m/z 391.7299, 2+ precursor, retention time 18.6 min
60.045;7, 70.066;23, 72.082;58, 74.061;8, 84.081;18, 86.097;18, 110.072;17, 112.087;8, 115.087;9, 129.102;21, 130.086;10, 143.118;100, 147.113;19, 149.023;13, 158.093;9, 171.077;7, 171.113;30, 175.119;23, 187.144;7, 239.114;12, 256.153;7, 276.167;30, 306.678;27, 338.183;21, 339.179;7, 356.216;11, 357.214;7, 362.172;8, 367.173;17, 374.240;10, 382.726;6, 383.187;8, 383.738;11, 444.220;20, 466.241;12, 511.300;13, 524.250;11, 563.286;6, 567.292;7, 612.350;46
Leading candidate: AVTHQVK (firm, 99%)
PTMs: none; Mass error: +0.8 ppm; Backbone bonds with an ion: 5 of 6; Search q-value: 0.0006; Protein: Zinc finger CCCH domain-containing protein 15 (ZC3H15, Q8WU90); Position in protein: 45-51; Organism: Homo sapiens; Neutral mass: 781.445 Da
Labelled peaks: {"V immonium": 72.082, "T immonium": 74.061, "K-NH3 immonium": 84.081, "H immonium": 110.072, "y1-H2O": 129.102, "y1-NH3": 130.086, "a2": 143.118, "y1": 147.113, "b2": 171.113, "internal TH": 239.114, "y4++": 256.153, "y5++": 306.678, "internal VTH": 338.183, "y6++": 356.216, "y3-NH3": 357.214, "internal THQ": 367.173, "y3": 374.240, "precursor-H2O++": 382.726, "internal VTHQ": 466.241, "y4": 511.300, "y5": 612.350}

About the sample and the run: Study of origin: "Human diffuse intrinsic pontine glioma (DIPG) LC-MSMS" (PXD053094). The sample derives from Homo sapiens. Sample conditions: material: anti-Flag immunoprecipitate from whole-cell lysate; extract: Flag affinity pull-down, SDS-PAGE gel bands. Digested with trypsin. Measured on Q Exactive HF (HCD).